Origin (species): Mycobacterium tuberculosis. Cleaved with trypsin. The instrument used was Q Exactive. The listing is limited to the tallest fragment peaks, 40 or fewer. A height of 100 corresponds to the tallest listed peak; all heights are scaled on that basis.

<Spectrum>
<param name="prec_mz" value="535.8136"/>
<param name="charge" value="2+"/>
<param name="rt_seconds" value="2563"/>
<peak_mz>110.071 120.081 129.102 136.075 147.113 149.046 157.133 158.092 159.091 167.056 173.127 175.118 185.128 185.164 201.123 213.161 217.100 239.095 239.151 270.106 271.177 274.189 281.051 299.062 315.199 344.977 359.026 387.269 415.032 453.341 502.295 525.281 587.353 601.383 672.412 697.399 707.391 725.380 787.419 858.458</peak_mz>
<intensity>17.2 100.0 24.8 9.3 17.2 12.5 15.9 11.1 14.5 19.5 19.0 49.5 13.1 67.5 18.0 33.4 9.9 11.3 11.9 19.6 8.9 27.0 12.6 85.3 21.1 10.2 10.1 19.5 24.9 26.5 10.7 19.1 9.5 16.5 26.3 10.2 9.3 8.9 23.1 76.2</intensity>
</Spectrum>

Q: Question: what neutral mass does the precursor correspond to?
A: Computed: 1069.613 Da. Method: (m/z − 1.00728) × 2.

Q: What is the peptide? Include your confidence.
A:
1. VLADAVDVLR	0.99

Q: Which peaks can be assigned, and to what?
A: 858.458 (y8); 185.164 (a2); 175.118 (y1); 213.161 (b2); 672.412 (y6); 787.419 (y7); 387.269 (y3); 158.092 (y1-NH3); 502.295 (y4); 271.177 (y2-NH3)

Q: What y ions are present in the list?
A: y1, y3, y4, y6, y7 and y8.

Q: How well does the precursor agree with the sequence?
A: The expected m/z is 535.8139, making the error -0.5 ppm.

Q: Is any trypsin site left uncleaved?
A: There are none.